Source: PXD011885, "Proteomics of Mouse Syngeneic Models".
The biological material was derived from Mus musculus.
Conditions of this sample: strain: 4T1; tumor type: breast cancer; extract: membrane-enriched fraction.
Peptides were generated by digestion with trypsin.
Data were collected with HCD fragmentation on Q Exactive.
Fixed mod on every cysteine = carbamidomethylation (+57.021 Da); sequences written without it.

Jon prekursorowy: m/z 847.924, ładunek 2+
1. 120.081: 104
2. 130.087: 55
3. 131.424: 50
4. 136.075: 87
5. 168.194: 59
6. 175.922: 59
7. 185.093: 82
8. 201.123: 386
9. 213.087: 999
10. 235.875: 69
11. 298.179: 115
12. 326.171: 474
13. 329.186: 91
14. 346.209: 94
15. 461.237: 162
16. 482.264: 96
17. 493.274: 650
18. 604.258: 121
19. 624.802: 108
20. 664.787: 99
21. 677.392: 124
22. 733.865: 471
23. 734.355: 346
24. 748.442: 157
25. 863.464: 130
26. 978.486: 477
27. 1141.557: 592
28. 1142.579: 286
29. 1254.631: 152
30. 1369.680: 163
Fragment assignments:
346.209: y3 +QAK
493.274: y4 +F
677.392: y6 +AI
748.442: y7 +A
863.464: y8 +D
978.486: y9 +D
1141.557: y10 +Y
1254.631: y11 +L
1369.680: y12 +D
733.865: y13 2+ +P
326.171: b3 +DIP
130.087: y1-NH3
329.186: y3-NH3
201.123: a2
298.179: a3
185.093: internal PD-CO
213.087: internal PD
604.258: internal PDLYD
120.081: imm. F
136.075: imm. Y
Best match: DIPDLYDDAAIFQAK - 0.99
Modified residues: none | Calculated mass: 1693.8199 Da | Intensity explained: 81% | From protein: Squalene monooxygenase (Sqle, P52019) | Protein positions: 435-449 | Species: Mus musculus